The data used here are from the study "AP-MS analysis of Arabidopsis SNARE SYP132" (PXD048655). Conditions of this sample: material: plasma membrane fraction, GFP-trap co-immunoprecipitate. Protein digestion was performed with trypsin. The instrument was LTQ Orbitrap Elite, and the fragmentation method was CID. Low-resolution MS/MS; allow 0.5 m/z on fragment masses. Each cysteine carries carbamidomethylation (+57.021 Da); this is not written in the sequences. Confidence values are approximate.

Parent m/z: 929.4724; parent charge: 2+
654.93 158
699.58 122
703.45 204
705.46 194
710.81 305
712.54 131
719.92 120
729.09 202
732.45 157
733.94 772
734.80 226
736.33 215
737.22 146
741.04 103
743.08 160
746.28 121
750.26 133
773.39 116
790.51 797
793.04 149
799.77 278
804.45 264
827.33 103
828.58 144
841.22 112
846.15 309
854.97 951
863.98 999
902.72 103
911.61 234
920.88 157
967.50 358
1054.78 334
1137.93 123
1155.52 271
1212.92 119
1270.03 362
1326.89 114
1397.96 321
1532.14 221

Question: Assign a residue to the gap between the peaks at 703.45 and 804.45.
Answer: A residue mass of 101.05, that of threonine (T), matches the observed gap of 101.00.

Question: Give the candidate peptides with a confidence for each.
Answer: VGVAGVM[Oxidation]SHISTGGGASLEL
Confidence: 0.98

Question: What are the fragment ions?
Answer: 703.45 [y8]; 804.45 [y9]; 1532.14 [y16]; 967.50 [b10]; 1054.78 [b11]; 1212.92 [b13]; 1326.89 [b15]; 1397.96 [b16]; 743.08 [b17++]; 799.77 [b18++]; 863.98 [b19++]; 699.58 [b8-H2O or b16++]; 920.88 [p-H2O++]

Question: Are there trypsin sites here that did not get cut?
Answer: Zero missed sites.

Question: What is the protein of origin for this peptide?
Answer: Phosphoglycerate kinase 1, chloroplastic (PGK1, Q9LD57), residues 442 to 461; number of other genes with the same peptide: 2.